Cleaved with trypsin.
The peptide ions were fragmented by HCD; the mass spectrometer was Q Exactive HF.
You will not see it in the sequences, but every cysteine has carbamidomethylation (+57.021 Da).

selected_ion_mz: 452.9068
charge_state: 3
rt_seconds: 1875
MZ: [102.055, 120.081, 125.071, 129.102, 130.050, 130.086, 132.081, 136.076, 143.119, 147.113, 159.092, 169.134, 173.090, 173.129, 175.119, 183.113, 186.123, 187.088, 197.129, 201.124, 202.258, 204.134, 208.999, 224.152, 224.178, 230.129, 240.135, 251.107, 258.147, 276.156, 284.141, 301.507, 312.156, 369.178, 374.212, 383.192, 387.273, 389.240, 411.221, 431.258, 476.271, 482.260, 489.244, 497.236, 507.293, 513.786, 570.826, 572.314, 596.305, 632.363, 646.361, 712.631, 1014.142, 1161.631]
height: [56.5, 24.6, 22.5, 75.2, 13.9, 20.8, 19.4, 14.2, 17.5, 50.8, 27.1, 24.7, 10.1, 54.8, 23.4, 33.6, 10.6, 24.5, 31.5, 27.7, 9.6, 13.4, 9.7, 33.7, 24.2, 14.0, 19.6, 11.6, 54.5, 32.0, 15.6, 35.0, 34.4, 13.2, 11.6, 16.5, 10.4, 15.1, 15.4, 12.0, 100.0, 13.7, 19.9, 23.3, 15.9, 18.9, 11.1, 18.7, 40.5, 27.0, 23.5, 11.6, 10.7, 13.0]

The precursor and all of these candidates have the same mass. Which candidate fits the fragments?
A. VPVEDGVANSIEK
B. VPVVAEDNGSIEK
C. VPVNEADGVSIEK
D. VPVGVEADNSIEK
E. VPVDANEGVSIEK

Selected: E, VPVDANEGVSIEK. Totals of matched b and y ions: 5 for A, 5 for B, 6 for C, 5 for D and 9 for E.

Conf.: 99%
Peak assignments: {"147.113": "y1", "276.156": "y2", "389.240": "y3", "476.271": "y4", "632.363": "y6", "197.129": "b2", "411.221": "b4", "482.260": "b5", "596.305": "b6", "129.102": "y1-H2O", "130.086": "y1-NH3", "258.147": "y2-H2O", "230.129": "y4-NH3++", "169.134": "a2", "312.156": "PVD internal", "383.192": "PVDA internal", "497.236": "PVDAN internal", "102.055": "imm(E)"}